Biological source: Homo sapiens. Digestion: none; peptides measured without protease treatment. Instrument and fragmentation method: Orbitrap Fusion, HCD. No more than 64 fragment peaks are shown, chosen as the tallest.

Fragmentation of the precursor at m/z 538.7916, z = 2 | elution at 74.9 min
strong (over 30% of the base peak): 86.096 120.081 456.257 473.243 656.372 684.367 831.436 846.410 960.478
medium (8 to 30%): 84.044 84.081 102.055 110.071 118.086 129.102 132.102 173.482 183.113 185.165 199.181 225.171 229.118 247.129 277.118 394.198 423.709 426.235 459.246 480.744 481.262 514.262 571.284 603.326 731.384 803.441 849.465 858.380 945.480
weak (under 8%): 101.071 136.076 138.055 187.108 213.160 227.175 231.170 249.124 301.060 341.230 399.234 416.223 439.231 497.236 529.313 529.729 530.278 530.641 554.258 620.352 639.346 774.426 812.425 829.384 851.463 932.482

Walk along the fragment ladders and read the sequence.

In neutral form, the 2+ precursor at m/z 538.7916 has a mass of 1075.569 Da.

b series, read from the N-terminus, starting from a proton (1.007):
b(n) 341.230: +340.223 = an unread stretch
b(n) 456.257: +115.027 = D
b(n) 603.326: +147.069 = F
b(n) 731.384: +128.058 = Q
b(n) 846.410: +115.026 = D
b(n) 945.480: +99.070 = V
Interval from the last b ion to the full peptide (MH+ less H2O): 113.09 = L/I

Together the steps give [340.223 Da]DFQDVL, with each open stretch written as its mass. Leu and Ile weigh the same, so both are written L.

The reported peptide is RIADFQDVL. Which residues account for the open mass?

340.223: RIA, 340.222 by calculation
Total: 1075.566 Da calculated, 1075.569 Da from the precursor.

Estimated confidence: almost certain, 99%
Fragment annotation: 132.102 = y1, 231.170 = y2, 341.230 = b3, 456.257 = b4, 603.326 = b5, 731.384 = b6, 846.410 = b7, 423.709 = b7 2+, 945.480 = b8, 473.243 = b8 2+, 213.160 = y2-H2O, 439.231 = b4-NH3, 829.384 = b7-NH3, 530.278 = precursor-NH3 2+, 84.044 = Imm-Q-NH3, 86.096 = Imm-L/I, 101.071 = Imm-Q, 120.081 = Imm-F